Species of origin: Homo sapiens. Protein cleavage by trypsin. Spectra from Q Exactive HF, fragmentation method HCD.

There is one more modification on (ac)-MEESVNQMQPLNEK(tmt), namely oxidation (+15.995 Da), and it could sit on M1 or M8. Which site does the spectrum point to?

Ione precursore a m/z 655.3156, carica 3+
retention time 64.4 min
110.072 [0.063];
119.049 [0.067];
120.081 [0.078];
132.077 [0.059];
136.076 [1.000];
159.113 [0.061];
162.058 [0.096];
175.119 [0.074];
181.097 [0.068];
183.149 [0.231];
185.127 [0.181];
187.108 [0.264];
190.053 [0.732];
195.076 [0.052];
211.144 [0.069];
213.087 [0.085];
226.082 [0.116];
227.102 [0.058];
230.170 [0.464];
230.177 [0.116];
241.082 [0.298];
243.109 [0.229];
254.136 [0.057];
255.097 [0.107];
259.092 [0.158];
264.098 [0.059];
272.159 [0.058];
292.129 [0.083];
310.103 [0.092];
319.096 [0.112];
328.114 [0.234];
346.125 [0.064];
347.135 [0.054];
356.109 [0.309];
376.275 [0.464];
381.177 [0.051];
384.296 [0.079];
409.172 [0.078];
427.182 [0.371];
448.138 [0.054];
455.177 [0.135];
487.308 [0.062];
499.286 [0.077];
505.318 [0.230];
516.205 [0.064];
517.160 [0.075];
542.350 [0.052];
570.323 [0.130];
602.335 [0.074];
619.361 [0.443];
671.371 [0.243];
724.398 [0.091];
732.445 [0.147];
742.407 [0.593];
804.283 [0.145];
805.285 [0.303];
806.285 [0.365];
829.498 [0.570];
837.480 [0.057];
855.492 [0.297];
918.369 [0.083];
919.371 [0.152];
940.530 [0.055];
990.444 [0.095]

Evidence: b1 at 190.053, b2 at 319.096 and b3 at 448.138. Fits M1. Does not fit M8. The peptide is (ac)-M(ox)EESVNQMQPLNEK(tmt), with the modification on M1.

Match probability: 99%
Assigned peaks: 190.053 [b1], 829.498 [y5], 230.170 [cleaved tag], 376.275 [y1], 619.361 [y3], 328.114 [int. EES-H2O], 505.318 [y2], 732.445 [y4], 319.096 [b2], 255.097 [b2-CH4SO], 162.058 [a1], 517.160 [b4-H2O], 602.335 [y3-NH3], 346.125 [int. EES], 487.308 [y2-H2O], 940.530 [y6-NH3], 448.138 [b3]